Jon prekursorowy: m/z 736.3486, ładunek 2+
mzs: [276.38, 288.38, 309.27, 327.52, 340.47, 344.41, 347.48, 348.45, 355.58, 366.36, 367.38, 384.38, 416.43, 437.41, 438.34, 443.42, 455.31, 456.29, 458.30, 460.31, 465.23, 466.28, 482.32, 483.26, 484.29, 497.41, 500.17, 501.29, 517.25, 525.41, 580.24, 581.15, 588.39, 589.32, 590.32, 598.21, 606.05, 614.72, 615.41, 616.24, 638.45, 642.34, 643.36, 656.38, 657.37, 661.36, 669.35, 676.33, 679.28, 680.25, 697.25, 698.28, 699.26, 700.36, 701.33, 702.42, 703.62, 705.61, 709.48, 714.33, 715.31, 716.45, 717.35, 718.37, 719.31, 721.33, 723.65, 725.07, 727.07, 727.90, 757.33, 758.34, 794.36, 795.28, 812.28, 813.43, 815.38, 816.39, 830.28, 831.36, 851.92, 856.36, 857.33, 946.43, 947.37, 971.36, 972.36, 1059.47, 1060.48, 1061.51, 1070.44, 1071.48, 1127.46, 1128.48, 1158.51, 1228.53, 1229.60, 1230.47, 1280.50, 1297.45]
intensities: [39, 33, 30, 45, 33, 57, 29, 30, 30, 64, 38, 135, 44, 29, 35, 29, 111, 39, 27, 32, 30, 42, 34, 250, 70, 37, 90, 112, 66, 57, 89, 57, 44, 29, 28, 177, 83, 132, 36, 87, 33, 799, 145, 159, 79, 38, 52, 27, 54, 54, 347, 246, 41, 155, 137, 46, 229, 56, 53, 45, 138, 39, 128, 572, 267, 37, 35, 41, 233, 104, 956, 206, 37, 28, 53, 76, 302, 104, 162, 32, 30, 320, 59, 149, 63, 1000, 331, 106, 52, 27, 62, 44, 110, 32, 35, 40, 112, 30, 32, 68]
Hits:
  ENTGVDVDPEQLR, 0.90
Chemical formula: C60H98N18O25
Precursor error: -8.4 ppm
Share of listed intensity explained: 50%
Source protein: Pseudouridine-5'-phosphatase (BEMITA_LOCUS7197, A0A9P0F482)
Residues: 62-74
Observed mass: 1470.683 Da
Order not shown by the fragments: E1-N2, P9-L12
What each peak is: 483.26 = b5-H2O; 501.29 = b5; 598.21 = b6-H2O; 614.72 = y11^2; 616.24 = b6; 642.34 = y5; 643.36 = y5 13C; 697.25 = b7-H2O; 715.31 = b7; 716.45 = b7 13C; 757.33 = y6; 758.34 = y6 13C; 812.28 = b8-H2O; 830.28 = b8; 831.36 = b8 13C; 856.36 = y7; 857.33 = y7 13C; 971.36 = y8; 972.36 = y8 13C; 1070.44 = y9; 1071.48 = y9 13C; 1127.46 = y10; 1128.48 = y10 13C; 1228.53 = y11; 1280.50 = b12-NH3; 1297.45 = b12

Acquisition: Species of origin: Bemisia tabaci. For digestion, trypsin was used. The instrument was LTQ Orbitrap Velos. Fragment tolerance: 0.5 m/z.